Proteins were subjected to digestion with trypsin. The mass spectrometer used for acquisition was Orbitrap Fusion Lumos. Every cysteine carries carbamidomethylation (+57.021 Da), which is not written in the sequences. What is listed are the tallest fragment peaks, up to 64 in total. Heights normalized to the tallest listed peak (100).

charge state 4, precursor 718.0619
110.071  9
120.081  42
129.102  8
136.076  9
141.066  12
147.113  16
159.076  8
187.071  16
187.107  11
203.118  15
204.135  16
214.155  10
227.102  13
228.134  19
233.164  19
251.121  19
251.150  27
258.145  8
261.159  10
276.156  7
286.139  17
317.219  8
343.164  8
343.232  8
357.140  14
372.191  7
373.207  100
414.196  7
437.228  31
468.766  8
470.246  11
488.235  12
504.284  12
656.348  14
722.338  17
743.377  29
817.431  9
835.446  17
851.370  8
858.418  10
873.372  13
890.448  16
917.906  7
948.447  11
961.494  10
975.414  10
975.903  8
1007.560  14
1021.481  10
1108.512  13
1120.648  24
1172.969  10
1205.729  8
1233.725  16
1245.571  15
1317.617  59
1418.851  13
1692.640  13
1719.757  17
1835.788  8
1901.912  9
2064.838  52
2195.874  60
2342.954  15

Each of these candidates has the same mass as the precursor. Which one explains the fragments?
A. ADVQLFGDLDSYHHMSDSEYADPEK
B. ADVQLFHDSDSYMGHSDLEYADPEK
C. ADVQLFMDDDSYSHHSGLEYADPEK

C fits best.

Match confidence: 99%
Assigned peaks: immonium H = 110.071, immonium F = 120.081, y1-H2O = 129.102, immonium Y = 136.076, y1 = 147.113, a2 = 159.076, b2 = 187.071, y3 2+ = 187.107, internal-PE = 227.102, internal-VQ = 228.134, internal-LF-CO = 233.164, a3 = 258.145, internal-LF = 261.159, y2 = 276.156, b3 = 286.139, y3 = 373.207, b4 = 414.196, y4 = 488.235, y6 = 722.338, y7 = 851.370, y17 2+ = 975.414, y9 = 1021.481, y10 = 1108.512, y11 = 1245.571, y15 = 1719.757, y18 = 2064.838, y19 = 2195.874, y20 = 2342.954
Probably co-isolated: LHWPTSLPSGDAFSSVGTHR (3+), giving b2 = 251.150, b3 = 437.228, y4 = 470.246, y6 = 656.348, y7 = 743.377, b7 = 835.446, y8 = 890.448, y13 = 1317.617, y18 = 1901.912